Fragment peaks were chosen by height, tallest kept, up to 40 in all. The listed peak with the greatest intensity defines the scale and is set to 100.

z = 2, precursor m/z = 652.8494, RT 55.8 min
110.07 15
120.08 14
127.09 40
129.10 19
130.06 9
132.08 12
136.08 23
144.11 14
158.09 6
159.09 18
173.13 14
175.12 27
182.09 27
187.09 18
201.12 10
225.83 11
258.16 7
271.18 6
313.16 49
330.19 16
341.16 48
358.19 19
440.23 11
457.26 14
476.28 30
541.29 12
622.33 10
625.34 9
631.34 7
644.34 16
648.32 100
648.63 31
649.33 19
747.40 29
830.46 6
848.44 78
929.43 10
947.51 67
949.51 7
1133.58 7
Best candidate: (+43.01)-KWVTVGDTSLR (about even); else K(+43.01)WVTVGDTSLR (less likely)
These differ only in where the modification sits.
Measured neutral mass: 1303.684 Da
Fragment annotation, assuming the first: y1 = 175.12, y4 = 476.28, y7 = 747.40, y8 = 848.44, y9 = 947.51, y10 = 1133.58, b2 = 358.19, b3 = 457.26, y1-NH3 = 158.09, y2-NH3 = 271.18, b2-NH3 = 341.16, b3-NH3 = 440.23, a1 = 144.11, a2 = 330.19, precursor-NH3^2 = 644.34, internal-VT-CO = 173.13, internal-VT = 201.12, imm W = 159.09

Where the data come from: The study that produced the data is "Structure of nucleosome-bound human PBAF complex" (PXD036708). The origin of the sample is Homo sapiens. Sample details: strain: Expi293F; material: purified recombinant PBAF complex bound to acetylated nucleosome; treatment: DSS cross-linking with ADP-BeF3. Proteins were proteolysed with trypsin. Precursors were fragmented using HCD; instrument: Q Exactive.